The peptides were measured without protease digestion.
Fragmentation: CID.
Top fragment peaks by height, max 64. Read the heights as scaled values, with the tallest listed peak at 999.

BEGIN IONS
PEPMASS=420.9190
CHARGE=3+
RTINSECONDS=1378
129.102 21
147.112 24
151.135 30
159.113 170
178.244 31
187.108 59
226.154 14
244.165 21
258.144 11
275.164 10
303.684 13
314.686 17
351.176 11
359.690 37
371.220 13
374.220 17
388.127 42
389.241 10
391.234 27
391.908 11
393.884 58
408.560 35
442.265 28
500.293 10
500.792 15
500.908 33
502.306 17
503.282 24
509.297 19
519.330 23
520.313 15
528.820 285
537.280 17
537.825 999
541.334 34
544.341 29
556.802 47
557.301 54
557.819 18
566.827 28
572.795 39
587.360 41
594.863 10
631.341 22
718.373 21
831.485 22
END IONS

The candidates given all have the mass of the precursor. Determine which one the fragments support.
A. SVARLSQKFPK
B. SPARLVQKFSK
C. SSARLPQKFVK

Option A: SVARLSQKFPK. How many b and y ions does each candidate match? 11 for A, 3 for B and 3 for C.

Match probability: 0.99
Ion assignments: 537.83 = y9++ | 528.82 = y9-H2O++ | 159.11 = a2 | 187.11 = b2 | 587.36 = y10++ | 391.23 = y3 | 147.11 = y1 | 519.33 = y4 | 129.10 = y1-H2O | 244.17 = y2 | 509.30 = b9++ | 557.82 = b10++ | 502.31 = y8++ | 226.15 = y2-H2O | 391.91 = y10+++ | 258.14 = b3 | 500.29 = b9-H2O++